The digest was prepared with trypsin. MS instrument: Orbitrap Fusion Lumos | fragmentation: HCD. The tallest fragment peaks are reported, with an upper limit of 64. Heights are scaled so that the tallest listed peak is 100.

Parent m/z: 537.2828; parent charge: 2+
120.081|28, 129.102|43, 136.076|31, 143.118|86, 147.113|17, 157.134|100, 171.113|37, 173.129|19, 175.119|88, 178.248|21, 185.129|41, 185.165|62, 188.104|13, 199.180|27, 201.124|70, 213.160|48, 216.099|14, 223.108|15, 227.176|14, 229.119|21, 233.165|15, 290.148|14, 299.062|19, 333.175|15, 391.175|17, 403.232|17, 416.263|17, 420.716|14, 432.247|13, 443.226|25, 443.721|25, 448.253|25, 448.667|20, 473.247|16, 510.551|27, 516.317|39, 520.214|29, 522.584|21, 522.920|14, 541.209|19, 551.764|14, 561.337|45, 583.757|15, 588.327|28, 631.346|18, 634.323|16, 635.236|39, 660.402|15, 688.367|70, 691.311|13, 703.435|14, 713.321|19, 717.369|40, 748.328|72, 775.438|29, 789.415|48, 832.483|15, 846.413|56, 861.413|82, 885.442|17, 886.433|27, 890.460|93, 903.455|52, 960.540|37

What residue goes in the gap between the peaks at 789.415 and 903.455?
Peak-to-peak difference 114.040; matches asparagine (N), residue mass 114.043.

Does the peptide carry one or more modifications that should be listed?
Nope.

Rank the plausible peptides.
GLNTGDLLDR
How sure: firm, 99%

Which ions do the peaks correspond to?
175.119 → y1
143.118 → a2
688.367 → y6
903.455 → y8
789.415 → y7
516.317 → y4
171.113 → b2
886.433 → y8-NH3
443.226 → b5
443.721 → y8-NH3²⁺
631.346 → y5
403.232 → y3
885.442 → y8-H2O
290.148 → y2

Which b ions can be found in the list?
b2 and b5.

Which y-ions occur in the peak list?
y1, y2, y3, y4, y5, y6, y7 and y8.